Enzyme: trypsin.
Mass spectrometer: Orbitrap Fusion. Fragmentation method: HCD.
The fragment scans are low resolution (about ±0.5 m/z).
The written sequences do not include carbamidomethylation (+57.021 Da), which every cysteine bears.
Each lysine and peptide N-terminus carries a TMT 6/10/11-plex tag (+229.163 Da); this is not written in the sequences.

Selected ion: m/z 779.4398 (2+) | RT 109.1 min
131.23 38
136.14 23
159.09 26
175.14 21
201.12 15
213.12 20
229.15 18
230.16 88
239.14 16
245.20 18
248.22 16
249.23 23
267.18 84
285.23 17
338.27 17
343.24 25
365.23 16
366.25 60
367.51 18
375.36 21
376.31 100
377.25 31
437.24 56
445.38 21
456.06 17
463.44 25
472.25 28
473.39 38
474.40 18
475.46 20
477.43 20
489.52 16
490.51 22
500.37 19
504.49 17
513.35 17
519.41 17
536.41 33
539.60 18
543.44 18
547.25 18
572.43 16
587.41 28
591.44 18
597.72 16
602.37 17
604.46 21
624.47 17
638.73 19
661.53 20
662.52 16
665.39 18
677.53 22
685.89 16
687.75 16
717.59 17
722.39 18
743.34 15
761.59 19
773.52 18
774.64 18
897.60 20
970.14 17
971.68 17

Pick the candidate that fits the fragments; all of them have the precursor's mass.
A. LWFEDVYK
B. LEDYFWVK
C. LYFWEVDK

Pick B, LEDYFWVK.

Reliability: 98%
Labelled peaks:
Y immonium: 136.14
W immonium: 159.09
b(1): 343.24
y(1): 376.31
y(1) M+1: 377.25
b(2): 472.25
y(2): 475.46
b(3): 587.41
y(3): 661.53
b(5): 897.60
y(5): 971.68